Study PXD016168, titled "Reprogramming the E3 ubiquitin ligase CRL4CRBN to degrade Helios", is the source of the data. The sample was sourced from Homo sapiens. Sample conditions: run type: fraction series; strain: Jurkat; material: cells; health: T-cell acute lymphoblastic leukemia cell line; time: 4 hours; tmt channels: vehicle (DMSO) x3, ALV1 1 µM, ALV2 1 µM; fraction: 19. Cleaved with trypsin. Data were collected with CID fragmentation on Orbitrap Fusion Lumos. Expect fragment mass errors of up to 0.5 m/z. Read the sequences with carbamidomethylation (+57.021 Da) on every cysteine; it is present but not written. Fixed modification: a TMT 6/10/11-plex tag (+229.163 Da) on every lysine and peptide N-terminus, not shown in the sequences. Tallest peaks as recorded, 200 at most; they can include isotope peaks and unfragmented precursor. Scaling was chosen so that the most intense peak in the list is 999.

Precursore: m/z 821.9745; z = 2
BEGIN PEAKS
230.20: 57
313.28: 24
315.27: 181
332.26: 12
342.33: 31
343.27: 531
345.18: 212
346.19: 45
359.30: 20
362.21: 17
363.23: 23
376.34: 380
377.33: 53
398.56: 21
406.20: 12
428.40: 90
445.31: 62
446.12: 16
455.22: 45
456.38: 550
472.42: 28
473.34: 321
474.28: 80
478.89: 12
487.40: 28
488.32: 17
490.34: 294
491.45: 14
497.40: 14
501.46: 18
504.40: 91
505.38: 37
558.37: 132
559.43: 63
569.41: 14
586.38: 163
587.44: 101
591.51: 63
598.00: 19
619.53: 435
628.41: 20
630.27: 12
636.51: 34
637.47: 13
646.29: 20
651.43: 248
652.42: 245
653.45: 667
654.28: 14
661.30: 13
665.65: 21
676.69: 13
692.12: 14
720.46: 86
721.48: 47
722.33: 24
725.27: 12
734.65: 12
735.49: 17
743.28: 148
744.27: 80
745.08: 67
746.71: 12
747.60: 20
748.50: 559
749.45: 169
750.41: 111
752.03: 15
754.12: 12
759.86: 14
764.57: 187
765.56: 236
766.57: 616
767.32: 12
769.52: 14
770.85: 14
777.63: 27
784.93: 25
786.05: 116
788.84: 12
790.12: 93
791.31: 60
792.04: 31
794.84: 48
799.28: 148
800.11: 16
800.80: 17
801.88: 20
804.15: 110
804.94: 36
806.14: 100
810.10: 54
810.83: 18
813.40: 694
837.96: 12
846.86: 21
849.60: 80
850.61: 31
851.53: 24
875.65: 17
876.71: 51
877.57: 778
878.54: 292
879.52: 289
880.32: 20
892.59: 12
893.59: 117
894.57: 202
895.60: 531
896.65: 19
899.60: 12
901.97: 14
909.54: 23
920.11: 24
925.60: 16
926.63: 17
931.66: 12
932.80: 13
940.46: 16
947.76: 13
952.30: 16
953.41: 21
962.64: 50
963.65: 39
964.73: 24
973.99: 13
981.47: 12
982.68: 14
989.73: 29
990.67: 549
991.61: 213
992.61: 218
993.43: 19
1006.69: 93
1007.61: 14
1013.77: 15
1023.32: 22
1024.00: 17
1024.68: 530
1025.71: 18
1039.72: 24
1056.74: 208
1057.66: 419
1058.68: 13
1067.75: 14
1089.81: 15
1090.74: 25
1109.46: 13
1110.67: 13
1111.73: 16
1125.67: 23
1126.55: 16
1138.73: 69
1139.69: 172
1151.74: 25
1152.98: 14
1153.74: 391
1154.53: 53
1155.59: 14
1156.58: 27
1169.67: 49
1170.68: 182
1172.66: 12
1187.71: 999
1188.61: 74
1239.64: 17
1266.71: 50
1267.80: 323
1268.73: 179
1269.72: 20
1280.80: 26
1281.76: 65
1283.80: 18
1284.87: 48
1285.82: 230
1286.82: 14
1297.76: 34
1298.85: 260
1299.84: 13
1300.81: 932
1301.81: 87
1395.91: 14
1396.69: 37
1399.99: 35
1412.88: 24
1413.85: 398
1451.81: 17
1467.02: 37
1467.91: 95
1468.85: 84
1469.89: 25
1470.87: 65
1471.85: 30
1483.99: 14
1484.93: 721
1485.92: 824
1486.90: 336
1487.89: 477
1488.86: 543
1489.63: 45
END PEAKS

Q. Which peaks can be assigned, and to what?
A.
| m/z | ion |
|---|---|
| 376.34 | y1 |
| 490.34 | y2 |
| 653.45 | y3 |
| 766.57 | y4 |
| 895.60 | y5 |
| 1024.68 | y6 |
| 1187.71 | y7 |
| 1300.81 | y8 |
| 343.27 | b1 |
| 456.38 | b2 |
| 619.53 | b3 |
| 748.50 | b4 |
| 877.57 | b5 |
| 990.67 | b6 |
| 1153.74 | b7 |
| 1267.80 | b8 |
| 359.30 | y1-NH3 |
| 472.42 | y2-H2O |
| 473.34 | y2-NH3 |
| 636.51 | y3-NH3 |
| 1006.69 | y6-H2O |
| 1169.67 | y7-H2O |
| 1170.68 | y7-NH3 |
| 315.27 | a1 |
| 428.40 | a2 |
| 591.51 | a3 |
| 849.60 | a5 |
| 962.64 | a6 |
| 813.40 | p-H2O++ |
| 377.33 | y1 isotope |
| 474.28 | y2-NH3 isotope |
| 491.45 | y2 isotope |
| 637.47 | y3-NH3 isotope |
| 654.28 | y3 isotope |
| 749.45 | b4 isotope |
| 896.65 | y5 isotope |
| 991.61 | b6 isotope |
| 1025.71 | y6 isotope |
| 1188.61 | y7 isotope |
| 1268.73 | b8 isotope |
| 1301.81 | y8 isotope |

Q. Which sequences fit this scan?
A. LLYEELYNK
Confidence: near certain, 99%
Other candidates: none found

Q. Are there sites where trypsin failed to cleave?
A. No.